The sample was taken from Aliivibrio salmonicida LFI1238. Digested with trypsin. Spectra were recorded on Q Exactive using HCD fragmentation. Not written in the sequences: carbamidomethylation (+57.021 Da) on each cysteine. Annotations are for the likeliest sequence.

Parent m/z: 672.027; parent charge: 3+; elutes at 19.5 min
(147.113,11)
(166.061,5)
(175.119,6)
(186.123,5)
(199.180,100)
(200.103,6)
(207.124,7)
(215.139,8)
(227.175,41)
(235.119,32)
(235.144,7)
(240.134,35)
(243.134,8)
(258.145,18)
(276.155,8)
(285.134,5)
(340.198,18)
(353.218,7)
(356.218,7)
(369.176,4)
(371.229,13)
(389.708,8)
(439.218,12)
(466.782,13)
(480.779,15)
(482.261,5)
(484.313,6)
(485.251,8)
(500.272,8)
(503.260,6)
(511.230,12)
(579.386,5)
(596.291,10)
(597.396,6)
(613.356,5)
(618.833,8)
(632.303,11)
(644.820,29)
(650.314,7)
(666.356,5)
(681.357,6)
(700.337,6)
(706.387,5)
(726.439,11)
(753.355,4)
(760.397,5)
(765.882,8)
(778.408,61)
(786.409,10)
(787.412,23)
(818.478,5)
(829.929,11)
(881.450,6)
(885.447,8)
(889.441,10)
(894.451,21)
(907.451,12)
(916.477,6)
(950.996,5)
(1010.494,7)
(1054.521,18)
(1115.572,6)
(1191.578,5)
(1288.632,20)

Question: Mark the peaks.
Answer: {"y1+ +K": 147.113, "y2+ +E": 276.155, "y3+ +Y": 439.218, "y6+ +GGK": 681.357, "y7+ +P": 778.408, "y7++": 389.708, "y8+ +E": 907.451, "y9+ +F": 1054.521, "y10+ +H": 1191.578, "y10++": 596.291, "y11+ +P": 1288.632, "y11++": 644.820, "y13++ +IE": 765.882, "y14++ +K": 829.929, "y15++ +E": 894.451, "y16++ +I": 950.996, "b2+ +II": 227.175, "b3+ +E": 356.218, "b4+ +K": 484.313, "b5+ +I": 597.396, "b6+ +E": 726.439, "b8++ +PH": 480.779, "b10++ +FE": 618.833, "y2-H2O+": 258.145, "y7-H2O+": 760.397, "y8-H2O+": 889.441, "y12-H2O++": 700.337, "y15-H2O++": 885.447, "b5-H2O+": 579.386, "a2+": 199.180, "precursor-NH3+++": 666.356, "GK internal": 186.123, "PH-CO internal": 207.124, "IE-CO internal": 215.139, "PH internal": 235.119, "IE internal": 243.134, "HF internal": 285.134, "PGGK internal": 340.198, "IEK-H2O internal": 353.218, "IEK internal": 371.229, "EKIE internal": 500.272, "PGGKY internal": 503.260, "EPHF internal": 511.230, "PGGKYE internal": 632.303}

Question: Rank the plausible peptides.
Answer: IIEKIEPHFEPGGKYEK
Confidence: 99%

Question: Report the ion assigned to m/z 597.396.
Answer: That peak, m/z 597.396, is b5+: the first 5 residues (IIEKI), charge 1+.

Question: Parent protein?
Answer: Na(+)-translocating NADH-quinone reductase subunit B (nqrB, B6EIC4), residues 6 to 22.

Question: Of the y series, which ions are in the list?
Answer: y1, y2, y3, y6, y7, y8, y9, y10, y11, y13, y14, y15 and y16.

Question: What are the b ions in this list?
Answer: b2, b3, b4, b5, b6, b8 and b10.